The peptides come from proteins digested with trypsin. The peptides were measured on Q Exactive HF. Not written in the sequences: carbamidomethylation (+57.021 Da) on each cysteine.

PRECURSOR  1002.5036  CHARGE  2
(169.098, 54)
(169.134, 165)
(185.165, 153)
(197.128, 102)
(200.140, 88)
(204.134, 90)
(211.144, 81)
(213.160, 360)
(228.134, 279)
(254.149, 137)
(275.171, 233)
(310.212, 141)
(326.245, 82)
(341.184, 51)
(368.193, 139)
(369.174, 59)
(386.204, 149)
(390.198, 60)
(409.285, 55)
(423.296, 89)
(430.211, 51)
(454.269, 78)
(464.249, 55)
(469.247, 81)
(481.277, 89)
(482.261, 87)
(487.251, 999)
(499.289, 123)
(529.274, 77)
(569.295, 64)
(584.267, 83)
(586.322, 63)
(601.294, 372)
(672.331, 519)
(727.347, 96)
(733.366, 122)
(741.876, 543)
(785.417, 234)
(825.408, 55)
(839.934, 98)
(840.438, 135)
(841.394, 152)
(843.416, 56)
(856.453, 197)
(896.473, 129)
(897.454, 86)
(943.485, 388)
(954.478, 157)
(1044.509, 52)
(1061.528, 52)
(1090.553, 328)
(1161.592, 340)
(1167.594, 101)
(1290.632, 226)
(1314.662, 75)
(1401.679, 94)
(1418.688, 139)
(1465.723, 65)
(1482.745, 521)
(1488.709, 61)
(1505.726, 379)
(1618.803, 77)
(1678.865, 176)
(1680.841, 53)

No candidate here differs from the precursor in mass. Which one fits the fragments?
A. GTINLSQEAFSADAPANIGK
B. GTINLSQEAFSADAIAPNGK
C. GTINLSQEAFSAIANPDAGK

GTINLSQEAFSAIANPDAGK, labeled C.

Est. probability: 99%
Ions assigned: 204.134 [y2 +GK], 275.171 [y3 +A], 390.198 [y4 +D], 487.251 [y5 +P], 601.294 [y6 +N], 672.331 [y7 +A], 785.417 [y8 +I], 856.453 [y9 +A], 943.485 [y10 +S], 1090.553 [y11 +F], 1161.592 [y12 +A], 1290.632 [y13 +E], 1418.688 [y14 +Q], 1505.726 [y15 +S], 1618.803 [y16 +L], 386.204 [b4], 499.289 [b5 +L], 586.322 [b6 +S], 843.416 [b8 +QE], 1061.528 [b10 +AF], 584.267 [y6-NH3], 1401.679 [y14-NH3], 1488.709 [y15-NH3], 254.149 [b3-H2O], 368.193 [b4-H2O], 369.174 [b4-NH3], 481.277 [b5-H2O], 482.261 [b5-NH3], 569.295 [b6-NH3], 825.408 [b8-H2O], 1044.509 [b10-NH3], 1314.662 [b13-H2O], 200.140 [int IN-CO], 228.134 [int IN]